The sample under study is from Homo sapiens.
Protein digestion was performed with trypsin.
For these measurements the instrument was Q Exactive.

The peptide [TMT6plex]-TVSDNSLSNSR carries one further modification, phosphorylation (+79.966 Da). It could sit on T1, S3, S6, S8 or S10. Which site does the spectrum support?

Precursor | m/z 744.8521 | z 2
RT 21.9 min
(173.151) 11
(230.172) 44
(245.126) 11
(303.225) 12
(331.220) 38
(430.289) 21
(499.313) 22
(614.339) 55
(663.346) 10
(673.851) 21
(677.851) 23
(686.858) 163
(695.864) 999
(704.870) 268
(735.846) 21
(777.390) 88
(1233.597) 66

b1 at 331.220 and b2 at 430.289 can be matched with the modification on S3, but not with it on T1. There is a fit between y6 at 663.346 and y7 at 777.390 and S3, and none between y6 at 663.346 and y7 at 777.390 and S6. y6 at 663.346 and y7 at 777.390 will fit S3 but will not fit S8. The peptide is [TMT6plex]-TVS[Phospho]DNSLSNSR; the site is S3.

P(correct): 99%
Ions assigned: cleaved tag at 230.172, y2-NH3 at 245.126, a1 at 303.225, b1 at 331.220, b2 at 430.289, b3-H3PO4 at 499.313, b4-H3PO4 at 614.339, y6 at 663.346, precursor-H3PO4++ at 695.864, precursor-H2O++ at 735.846, y7 at 777.390